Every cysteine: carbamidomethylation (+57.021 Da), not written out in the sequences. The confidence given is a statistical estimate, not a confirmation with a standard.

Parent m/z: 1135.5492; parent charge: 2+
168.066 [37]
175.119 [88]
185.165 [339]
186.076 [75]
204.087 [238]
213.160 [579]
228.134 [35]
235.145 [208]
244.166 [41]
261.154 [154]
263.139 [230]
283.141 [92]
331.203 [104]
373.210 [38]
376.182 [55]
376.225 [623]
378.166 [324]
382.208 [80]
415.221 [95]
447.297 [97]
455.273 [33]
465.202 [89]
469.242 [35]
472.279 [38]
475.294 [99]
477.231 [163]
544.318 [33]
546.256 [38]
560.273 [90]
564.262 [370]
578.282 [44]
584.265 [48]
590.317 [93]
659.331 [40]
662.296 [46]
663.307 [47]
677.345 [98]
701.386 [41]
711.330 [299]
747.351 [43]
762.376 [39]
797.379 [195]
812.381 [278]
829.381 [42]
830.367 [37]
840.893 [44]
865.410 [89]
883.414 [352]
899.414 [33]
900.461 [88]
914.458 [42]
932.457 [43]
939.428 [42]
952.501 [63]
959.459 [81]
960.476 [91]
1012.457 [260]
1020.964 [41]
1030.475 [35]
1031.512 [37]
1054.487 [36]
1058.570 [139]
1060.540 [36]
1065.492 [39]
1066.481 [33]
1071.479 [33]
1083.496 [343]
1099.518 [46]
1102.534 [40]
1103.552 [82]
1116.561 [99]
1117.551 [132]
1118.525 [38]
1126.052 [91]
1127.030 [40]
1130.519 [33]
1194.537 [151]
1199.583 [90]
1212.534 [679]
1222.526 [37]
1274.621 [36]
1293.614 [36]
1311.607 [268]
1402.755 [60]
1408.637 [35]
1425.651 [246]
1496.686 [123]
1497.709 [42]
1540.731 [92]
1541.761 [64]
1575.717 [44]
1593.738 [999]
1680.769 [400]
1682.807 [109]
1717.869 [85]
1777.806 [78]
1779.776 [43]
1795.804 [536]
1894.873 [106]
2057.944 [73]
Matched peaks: 261.154 y2; 376.182 y3; 477.231 y4; 564.262 y5; 711.330 y6; 812.381 y7; 883.414 y8; 1012.457 y9; 1083.496 y10; 1212.534 y11; 1311.607 y12; 1425.651 y13; 1496.686 y14; 1593.738 y15; 797.379 y15²⁺; 1680.769 y16; 840.893 y16²⁺; 1795.804 y17; 2057.944 y19; 213.160 b2; 376.225 b3; 475.294 b4; 590.317 b5; 677.345 b6; 546.256 y5-H2O; 865.410 y8-H2O; 1065.492 y10-H2O; 1066.481 y10-NH3; 1194.537 y11-H2O; 1408.637 y13-NH3; 1575.717 y15-H2O; 1777.806 y17-H2O; 939.428 y18-NH3²⁺; 1020.964 y19-NH3²⁺; 659.331 b6-H2O; 1541.761 b15-H2O; 185.165 a2; 447.297 a4; 1127.030 p-NH3²⁺; 235.145 internal VY-CO; 263.139 internal VY; 283.141 internal PAN; 378.166 internal YVD; 382.208 internal PANV; 465.202 internal YVDS
Rank 1: IVYVDSPANVEAEATFSTDNK (75%); alternatively LVYVDSPANVEAEATFSTDNK (20%)
These differ only by I and L, which have the same mass.

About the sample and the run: Enzyme used for proteolysis: trypsin.